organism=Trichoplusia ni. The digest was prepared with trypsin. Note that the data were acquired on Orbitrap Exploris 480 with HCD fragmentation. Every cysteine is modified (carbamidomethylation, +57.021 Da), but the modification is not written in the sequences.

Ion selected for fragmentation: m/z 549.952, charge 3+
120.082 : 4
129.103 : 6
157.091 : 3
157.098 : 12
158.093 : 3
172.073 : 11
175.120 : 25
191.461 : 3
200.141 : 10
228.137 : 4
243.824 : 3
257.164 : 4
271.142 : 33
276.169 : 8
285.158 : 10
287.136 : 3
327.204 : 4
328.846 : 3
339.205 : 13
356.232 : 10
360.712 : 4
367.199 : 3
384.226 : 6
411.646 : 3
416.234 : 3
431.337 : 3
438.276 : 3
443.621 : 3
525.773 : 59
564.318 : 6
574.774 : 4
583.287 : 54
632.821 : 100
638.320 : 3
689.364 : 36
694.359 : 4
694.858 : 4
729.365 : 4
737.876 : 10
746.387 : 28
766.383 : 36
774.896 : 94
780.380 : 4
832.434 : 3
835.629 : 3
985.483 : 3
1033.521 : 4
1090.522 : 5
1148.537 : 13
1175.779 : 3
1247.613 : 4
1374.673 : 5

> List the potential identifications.
VGNLVDSNERIFER (confidence 0.99)

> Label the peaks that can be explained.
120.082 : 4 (immonium F)
129.103 : 6 (a2)
157.091 : 3 (?)
157.098 : 12 (b2)
158.093 : 3 (y1-NH3)
172.073 : 11 (internal GN)
175.120 : 25 (y1)
191.461 : 3 (?)
200.141 : 10 (internal NL-CO)
228.137 : 4 (internal NL)
243.824 : 3 (?)
257.164 : 4 (?)
271.142 : 33 (b3)
276.169 : 8 (?)
285.158 : 10 (internal GNL)
287.136 : 3 (y2-NH3)
327.204 : 4 (internal NLV)
328.846 : 3 (?)
339.205 : 13 (?)
356.232 : 10 (a4)
360.712 : 4 (y5²⁺)
367.199 : 3 (b4-NH3)
384.226 : 6 (b4)
411.646 : 3 (?)
416.234 : 3 (y6-H2O²⁺)
431.337 : 3 (?)
438.276 : 3 (?)
443.621 : 3 (?)
525.773 : 59 (y8²⁺)
564.318 : 6 (y4)
574.774 : 4 (y9-NH3²⁺)
583.287 : 54 (y9²⁺)
632.821 : 100 (y10²⁺)
638.320 : 3 (?)
689.364 : 36 (y11²⁺)
694.359 : 4 (?)
694.858 : 4 (?)
729.365 : 4 (?)
737.876 : 10 (y12-NH3²⁺)
746.387 : 28 (y12²⁺)
766.383 : 36 (y13-NH3²⁺)
774.896 : 94 (y13²⁺)
780.380 : 4 (?)
832.434 : 3 (y6-NH3)
835.629 : 3 (?)
985.483 : 3 (?)
1033.521 : 4 (y8-NH3)
1090.522 : 5 (?)
1148.537 : 13 (y9-NH3)
1175.779 : 3 (?)
1247.613 : 4 (y10-NH3)
1374.673 : 5 (?)